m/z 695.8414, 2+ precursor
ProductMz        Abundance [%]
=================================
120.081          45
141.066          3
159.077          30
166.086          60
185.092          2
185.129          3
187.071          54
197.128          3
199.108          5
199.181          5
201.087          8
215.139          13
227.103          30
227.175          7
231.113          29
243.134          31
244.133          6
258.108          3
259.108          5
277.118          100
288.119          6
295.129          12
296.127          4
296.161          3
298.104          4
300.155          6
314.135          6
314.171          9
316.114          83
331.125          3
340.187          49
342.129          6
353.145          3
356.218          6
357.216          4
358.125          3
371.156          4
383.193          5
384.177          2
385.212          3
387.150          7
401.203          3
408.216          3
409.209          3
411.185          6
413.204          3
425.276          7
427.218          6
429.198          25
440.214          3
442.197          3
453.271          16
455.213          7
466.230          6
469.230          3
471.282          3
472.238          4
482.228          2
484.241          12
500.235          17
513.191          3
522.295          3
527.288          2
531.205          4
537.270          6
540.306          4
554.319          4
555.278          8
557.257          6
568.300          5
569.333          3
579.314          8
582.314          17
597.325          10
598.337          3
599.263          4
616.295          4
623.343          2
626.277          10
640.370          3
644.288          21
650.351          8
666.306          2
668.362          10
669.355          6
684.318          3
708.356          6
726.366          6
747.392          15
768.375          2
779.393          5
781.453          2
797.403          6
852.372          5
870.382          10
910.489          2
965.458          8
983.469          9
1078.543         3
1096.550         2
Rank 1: DAELAGSPELLEF
Est. probability: 99%
Mods: none
Formula: C62H95N13O23
Calculated mass: 1389.6664 Da
Precursor error: +1.3 ppm
Share of listed intensity explained: 74%
Bond coverage: 10 of 12
From protein: HCLS1-binding protein 3 (HS1BP3, Q53T59)
Taxon: Homo sapiens
Precursor neutral mass: 1389.668 Da
Order not shown by the fragments: D1-A2, P8-E9
Fragment matches: 120.08 -> imm(F), 159.08 -> a2, 166.09 -> y1, 185.09 -> int. SP, 185.13 -> int. LA, 187.07 -> b2, 199.11 -> int. PE-28, 199.18 -> int. LL-28, 201.09 -> int. AE, 215.14 -> int. EL-28, 227.10 -> int. PE, 227.18 -> int. LL, 243.13 -> int. EL, 277.12 -> y2-18, 288.12 -> a3, 295.13 -> y2, 296.13 -> int. SPE-18, 296.16 -> int. AEL-18, 298.10 -> b3-18, 314.14 -> int. SPE, 314.17 -> int. AEL, 316.11 -> b3, 340.19 -> int. PEL, 356.22 -> int. ELL, 371.16 -> int. GSPE, 401.20 -> a4, 408.22 -> y3, 411.19 -> b4-18, 427.22 -> int. SPEL, 429.20 -> b4, 453.27 -> int. PELL, 472.24 -> a5, 482.23 -> b5-18, 500.24 -> b5, 557.26 -> b6, 582.31 -> int. PELLE, 616.30 -> a7, 626.28 -> b7-18, 644.29 -> b7, 747.39 -> y6, 852.37 -> b9-18, 870.38 -> b9, 965.46 -> b10-18, 983.47 -> b10, 1078.54 -> b11-18, 1096.55 -> b11

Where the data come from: The material is from Homo sapiens. Note that fragmentation was by HCD.